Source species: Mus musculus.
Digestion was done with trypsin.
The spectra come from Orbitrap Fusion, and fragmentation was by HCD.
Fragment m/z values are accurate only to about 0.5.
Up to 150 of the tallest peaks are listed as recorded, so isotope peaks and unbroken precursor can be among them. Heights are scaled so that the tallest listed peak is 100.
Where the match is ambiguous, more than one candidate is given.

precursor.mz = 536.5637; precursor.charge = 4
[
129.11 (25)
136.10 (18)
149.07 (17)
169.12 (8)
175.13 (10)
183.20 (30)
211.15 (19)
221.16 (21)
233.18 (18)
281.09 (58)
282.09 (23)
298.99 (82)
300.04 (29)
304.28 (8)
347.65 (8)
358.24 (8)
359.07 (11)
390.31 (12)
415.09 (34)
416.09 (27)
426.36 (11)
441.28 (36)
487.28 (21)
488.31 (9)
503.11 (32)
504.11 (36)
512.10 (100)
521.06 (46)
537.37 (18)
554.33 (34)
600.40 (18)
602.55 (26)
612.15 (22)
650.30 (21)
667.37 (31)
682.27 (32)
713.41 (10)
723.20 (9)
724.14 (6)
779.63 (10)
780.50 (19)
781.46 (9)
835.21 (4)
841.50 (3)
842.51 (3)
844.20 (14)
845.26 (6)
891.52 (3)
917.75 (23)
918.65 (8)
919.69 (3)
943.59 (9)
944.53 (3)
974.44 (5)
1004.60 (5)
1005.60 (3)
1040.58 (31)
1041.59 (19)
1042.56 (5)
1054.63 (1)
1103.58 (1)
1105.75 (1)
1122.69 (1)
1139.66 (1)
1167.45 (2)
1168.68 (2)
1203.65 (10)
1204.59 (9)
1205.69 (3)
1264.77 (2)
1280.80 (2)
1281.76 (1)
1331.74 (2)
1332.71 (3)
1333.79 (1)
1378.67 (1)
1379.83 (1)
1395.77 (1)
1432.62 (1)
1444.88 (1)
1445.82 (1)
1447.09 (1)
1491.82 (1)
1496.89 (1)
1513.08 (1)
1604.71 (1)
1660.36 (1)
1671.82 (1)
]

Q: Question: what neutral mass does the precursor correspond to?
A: The neutral mass is 2142.226 Da, from (m/z − 1.00728) × 4.

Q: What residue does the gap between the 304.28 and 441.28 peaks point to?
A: gap=137.00; residue=histidine (H); residue mass=137.06

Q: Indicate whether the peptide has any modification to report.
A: No modifications to list.

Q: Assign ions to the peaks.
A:
175.13,y1
304.28,y2
441.28,y3
221.16,y3(2+)
554.33,y4
667.37,y5
780.50,y6
943.59,y7
1040.58,y8
521.06,y8(2+)
347.65,y8(3+)
1203.65,y9
602.55,y9(2+)
1331.74,y10
1444.88,y11
723.20,y11(2+)
779.63,y12(2+)
844.20,y13(2+)
917.75,y14(2+)
612.15,y14(3+)
974.44,y15(2+)
835.21,y13-H2O(2+)
169.12,a2
682.27,b11(2+) or y16(3+)
136.10,imm(Y)
781.46,y6 M+1
944.53,y7 M+1
1041.59,y8 M+1
1204.59,y9 M+1
1445.82,y11 M+1

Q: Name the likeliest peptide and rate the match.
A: VPLFEILKYPYLLLHER - very strong

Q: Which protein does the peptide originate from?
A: Probable helicase senataxin (Setx, A2AKX3), residues 112 to 128.

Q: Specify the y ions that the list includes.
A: y1, y2, y3, y4, y5, y6, y7, y8, y9, y10, y11, y12, y13, y14 and y15.